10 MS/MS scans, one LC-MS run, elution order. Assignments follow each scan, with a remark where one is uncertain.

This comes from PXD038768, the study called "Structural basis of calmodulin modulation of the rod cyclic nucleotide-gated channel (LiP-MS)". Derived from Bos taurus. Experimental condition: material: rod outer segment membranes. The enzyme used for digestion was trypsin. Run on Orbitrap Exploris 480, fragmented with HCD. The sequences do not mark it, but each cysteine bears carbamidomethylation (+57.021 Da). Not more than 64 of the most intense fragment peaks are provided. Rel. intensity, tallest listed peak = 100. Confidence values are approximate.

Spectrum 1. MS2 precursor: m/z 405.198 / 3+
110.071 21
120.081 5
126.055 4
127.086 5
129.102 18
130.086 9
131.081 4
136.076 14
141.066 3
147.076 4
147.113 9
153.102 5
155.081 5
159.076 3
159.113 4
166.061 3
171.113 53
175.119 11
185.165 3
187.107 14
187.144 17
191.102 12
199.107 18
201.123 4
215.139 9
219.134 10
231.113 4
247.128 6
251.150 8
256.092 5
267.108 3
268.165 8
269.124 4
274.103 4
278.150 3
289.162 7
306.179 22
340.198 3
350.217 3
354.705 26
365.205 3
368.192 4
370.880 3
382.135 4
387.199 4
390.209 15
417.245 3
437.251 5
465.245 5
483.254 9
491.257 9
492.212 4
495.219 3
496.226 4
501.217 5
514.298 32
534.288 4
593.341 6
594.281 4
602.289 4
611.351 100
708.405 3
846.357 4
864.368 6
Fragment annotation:
- 110.071: immonium H
- 390.209: y3
- 175.119: y1
- 491.257: y4
- 289.162: y2
- 864.368: y7
- 501.217: y8++
- 602.289: y5-H2O
- 492.212: y8-H2O++
- 594.281: b5
- 846.357: y7-H2O
- 185.165: a2
- 350.217: b3
Plausible peptides:
1) VLHEDETTNR (prob. 0.98)
Protein's organism: Bos taurus

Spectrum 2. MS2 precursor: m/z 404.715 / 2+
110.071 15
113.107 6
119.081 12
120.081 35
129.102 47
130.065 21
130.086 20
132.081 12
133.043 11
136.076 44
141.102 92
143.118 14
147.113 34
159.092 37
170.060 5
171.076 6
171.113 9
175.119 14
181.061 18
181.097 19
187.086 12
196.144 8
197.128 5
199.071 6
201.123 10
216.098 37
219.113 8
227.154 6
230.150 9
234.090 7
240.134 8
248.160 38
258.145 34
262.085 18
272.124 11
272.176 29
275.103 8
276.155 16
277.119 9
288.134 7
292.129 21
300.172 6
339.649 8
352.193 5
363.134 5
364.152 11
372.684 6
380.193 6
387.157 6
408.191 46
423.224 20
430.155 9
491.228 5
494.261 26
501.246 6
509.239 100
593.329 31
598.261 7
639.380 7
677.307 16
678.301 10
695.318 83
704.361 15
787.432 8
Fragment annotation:
- 129.102: y1-H2O
- 216.098: b2
- 120.081: immonium F
- 147.113: y1
- 258.145: y2-H2O
- 593.329: y5
- 494.261: y4
- 130.086: y1-NH3
- 423.224: y3
- 276.155: y2
- 704.361: y6-NH3
- 199.071: b2-NH3
- 352.193: y6-H2O++
Plausible peptides:
1) SQVAFEK (prob. 0.99)
Protein's organism: Bos taurus

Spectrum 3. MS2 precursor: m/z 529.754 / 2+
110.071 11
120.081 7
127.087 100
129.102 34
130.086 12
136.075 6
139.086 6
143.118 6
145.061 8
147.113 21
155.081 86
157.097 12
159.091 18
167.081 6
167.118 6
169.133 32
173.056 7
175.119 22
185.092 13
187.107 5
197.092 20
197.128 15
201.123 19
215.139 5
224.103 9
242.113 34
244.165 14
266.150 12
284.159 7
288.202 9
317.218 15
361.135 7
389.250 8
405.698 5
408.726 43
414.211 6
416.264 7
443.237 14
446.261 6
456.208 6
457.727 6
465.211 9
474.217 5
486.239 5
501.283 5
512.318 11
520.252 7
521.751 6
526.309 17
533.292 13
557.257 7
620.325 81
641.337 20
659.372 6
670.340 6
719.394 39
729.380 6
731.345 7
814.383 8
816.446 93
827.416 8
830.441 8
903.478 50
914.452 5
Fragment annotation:
- 175.119: y1
- 641.337: y5
- 159.091: immonium W
- 526.309: y4
- 110.071: immonium H
- 288.202: y2
- 145.061: b2
- 827.416: y6
- 389.250: y3
- 457.727: y7++
- 414.211: y6++
- 486.239: y8++
- 914.452: y7
- 405.698: y6-NH3++
Plausible peptides:
1) SGSWDHTLR (prob. 0.90)
Protein's organism: Bos taurus

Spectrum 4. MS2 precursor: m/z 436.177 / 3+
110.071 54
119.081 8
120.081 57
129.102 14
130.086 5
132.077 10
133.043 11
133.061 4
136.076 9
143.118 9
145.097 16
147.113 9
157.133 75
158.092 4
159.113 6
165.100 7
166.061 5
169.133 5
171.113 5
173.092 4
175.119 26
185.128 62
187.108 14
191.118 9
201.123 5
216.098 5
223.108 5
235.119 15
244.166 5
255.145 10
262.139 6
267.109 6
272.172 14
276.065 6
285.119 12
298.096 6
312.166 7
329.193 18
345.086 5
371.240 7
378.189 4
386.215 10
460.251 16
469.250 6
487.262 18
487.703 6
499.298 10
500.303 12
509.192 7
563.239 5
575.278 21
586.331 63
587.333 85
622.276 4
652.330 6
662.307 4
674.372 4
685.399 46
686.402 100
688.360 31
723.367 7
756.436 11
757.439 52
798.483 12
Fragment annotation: nothing assigned
Plausible peptides: no peptide assigned

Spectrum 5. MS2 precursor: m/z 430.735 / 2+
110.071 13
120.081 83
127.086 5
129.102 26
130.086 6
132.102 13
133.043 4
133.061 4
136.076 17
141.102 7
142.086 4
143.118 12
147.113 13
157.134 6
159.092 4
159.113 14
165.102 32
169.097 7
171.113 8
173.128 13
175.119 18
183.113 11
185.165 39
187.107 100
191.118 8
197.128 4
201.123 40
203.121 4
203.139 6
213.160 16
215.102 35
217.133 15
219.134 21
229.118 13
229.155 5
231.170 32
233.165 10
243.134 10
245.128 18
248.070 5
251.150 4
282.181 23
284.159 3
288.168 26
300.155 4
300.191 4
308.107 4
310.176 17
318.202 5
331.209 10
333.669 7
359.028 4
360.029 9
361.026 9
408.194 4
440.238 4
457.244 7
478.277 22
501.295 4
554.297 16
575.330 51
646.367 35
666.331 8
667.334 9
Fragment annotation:
- 187.107: a2
- 120.081: immonium F
- 575.330: y5
- 215.102: b2
- 646.367: y6
- 288.168: y5++
- 478.277: y4
- 175.119: y1
- 331.209: y3
Plausible peptides:
1) DVAPFGVR (prob. 0.98)
Protein's organism: Bos taurus

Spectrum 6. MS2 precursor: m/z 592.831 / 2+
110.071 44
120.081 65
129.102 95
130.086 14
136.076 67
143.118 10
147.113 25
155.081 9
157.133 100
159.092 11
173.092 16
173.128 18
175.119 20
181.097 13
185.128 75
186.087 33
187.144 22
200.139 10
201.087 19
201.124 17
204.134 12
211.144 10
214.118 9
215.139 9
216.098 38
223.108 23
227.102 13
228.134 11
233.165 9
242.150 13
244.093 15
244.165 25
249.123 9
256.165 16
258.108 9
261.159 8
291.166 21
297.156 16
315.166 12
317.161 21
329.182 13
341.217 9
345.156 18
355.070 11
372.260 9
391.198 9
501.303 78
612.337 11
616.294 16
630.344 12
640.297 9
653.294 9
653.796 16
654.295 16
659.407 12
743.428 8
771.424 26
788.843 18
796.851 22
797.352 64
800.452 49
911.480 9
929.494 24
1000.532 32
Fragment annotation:
- 157.133: a2
- 129.102: y1-H2O
- 501.303: y5
- 185.128: b2
- 800.452: y8
- 1000.532: y10
- 147.113: y1
- 929.494: y9
- 291.166: y3
- 256.165: b3
- 130.086: y1-NH3
- 630.344: y6
- 204.134: y2
- 612.337: y6-H2O
- 911.480: y9-H2O
- 258.108: internal-AEG
- 743.428: y7
Plausible peptides:
1) ALAEGLEPLSGK (prob. 0.99)
Protein's organism: Bos taurus

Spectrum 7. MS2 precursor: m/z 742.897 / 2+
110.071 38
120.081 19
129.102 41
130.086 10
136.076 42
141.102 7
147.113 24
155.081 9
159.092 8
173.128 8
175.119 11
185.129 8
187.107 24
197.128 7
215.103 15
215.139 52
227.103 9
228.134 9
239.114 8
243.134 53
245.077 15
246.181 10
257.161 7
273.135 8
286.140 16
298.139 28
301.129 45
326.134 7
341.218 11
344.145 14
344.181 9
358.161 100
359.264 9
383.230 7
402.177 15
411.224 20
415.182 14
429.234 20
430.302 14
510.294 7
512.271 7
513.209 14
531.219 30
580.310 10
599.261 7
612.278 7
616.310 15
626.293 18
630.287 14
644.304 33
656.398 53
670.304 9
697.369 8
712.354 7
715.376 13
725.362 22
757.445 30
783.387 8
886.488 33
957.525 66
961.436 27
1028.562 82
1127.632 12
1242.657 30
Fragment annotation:
- 358.161: b3
- 1028.562: y10
- 957.525: y9
- 243.134: b2
- 656.398: y6
- 215.139: a2
- 129.102: y1-H2O
- 886.488: y8
- 757.445: y7
- 1242.657: y12
- 298.139: internal-PEA
- 187.107: internal-DV-CO
- 147.113: y1
- 411.224: internal-PEAI
- 286.140: internal-DVA
- 245.077: internal-ED
- 215.103: internal-DV
- 344.145: internal-EDV
- 415.182: internal-EDVA
- 430.302: y4
- 1127.632: y11
- 246.181: y2
- 130.086: y1-NH3
- 227.103: internal-PE
- 359.264: y3
- 185.129: internal-AI
- 510.294: internal-PEAIV
- 326.134: internal-EDV-H2O
Plausible peptides:
1) IEDVAAETPEAIVK (prob. 0.99)
Protein's organism: Bos taurus

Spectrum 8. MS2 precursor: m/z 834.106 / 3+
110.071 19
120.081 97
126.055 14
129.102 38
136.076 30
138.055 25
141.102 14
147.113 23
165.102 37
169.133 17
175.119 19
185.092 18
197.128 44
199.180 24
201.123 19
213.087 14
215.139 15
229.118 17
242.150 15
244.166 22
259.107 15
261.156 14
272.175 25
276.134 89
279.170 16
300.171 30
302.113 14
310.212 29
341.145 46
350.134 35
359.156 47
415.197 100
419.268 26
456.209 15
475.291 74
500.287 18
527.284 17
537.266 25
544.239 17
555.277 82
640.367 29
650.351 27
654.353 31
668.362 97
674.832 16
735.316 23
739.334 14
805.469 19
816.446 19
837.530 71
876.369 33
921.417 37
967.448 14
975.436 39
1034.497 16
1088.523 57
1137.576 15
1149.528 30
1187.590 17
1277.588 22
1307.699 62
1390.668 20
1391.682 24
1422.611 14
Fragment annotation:
- 837.530: y7
- 1307.699: y11
- 654.353: y11++
- 419.268: y7++
- 272.175: y2
- 199.180: a2
- 175.119: y1
- 1137.576: y20++
Plausible peptides:
1) LLPNENGINVEPDEEPVIQKPR (prob. 0.60)

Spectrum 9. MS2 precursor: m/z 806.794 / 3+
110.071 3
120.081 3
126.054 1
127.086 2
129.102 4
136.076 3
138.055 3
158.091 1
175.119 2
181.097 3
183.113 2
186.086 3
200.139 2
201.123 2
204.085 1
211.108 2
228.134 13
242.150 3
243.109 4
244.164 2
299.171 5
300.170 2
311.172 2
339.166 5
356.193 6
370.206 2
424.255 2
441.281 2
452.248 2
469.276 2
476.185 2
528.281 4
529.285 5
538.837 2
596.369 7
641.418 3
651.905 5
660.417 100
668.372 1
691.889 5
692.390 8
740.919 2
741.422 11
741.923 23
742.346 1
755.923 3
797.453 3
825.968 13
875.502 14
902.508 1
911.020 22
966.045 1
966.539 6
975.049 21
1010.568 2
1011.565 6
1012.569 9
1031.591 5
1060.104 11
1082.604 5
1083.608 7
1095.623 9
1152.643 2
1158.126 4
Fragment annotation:
- 660.417: y11++
- 911.020: y16++
- 975.049: y17++
- 875.502: y15++
- 825.968: y14++
- 228.134: b2
- 1060.104: y19++
- 1095.623: y20++
- 356.193: b4
- 966.539: y17-NH3++
- 1031.591: y18++
- 651.905: y11-NH3++
- 299.171: b3
- 339.166: b4-NH3
- 129.102: y1-H2O
- 243.109: internal-NAG
- 186.086: internal-NA
- 242.150: internal-LQ
- 441.281: a5
- 200.139: a2
- 469.276: b5
- 211.108: b2-NH3
- 1152.643: y21++
- 244.164: y2
- 370.206: internal-AGLQ
- 452.248: b5-NH3
- 668.372: b7
- 966.045: y17-H2O++
- 158.091: internal-NA-CO
- 902.508: y16-NH3++
Plausible peptides:
1) LNAGLQAVSEDPRLQVQVVRPK with an M+1 precursor (prob. 0.90)
Protein's organism: Bos taurus

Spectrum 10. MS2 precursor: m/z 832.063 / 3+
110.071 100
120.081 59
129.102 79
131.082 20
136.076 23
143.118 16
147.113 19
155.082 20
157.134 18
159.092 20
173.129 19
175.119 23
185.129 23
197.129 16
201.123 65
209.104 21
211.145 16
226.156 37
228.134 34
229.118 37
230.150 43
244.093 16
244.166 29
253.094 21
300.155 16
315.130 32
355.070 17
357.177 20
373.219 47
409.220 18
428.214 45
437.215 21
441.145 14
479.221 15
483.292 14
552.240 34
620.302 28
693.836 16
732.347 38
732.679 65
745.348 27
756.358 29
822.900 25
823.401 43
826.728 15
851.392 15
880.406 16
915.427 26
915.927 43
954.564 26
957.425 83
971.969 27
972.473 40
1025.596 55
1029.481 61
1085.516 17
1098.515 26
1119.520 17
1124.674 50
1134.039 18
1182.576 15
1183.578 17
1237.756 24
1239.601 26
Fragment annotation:
- 110.071: immonium H
- 957.425: y8
- 201.123: a2
- 732.679: y19+++ 13C
- 1029.481: y18++
- 120.081: immonium F
- 373.219: y3
- 915.927: y16++ 13C
- 972.473: y17++ 13C
- 732.347: y19+++
- 229.118: b2
- 552.240: b5
- 620.302: y11++
- 745.348: y6
- 971.969: y17++
- 915.427: y16++
- 1239.601: y11
- 175.119: y1
- 437.215: b4
- 159.092: immonium W
- 409.220: a4
- 1085.516: y9
- 1183.578: y10 13C
- 300.155: b3
- 693.836: y12++
- 851.392: b8
- 1182.576: y10
- 479.221: y8++
Plausible peptides:
1) DLAHDLADWAFGPKPDQEDTPR (prob. 0.75)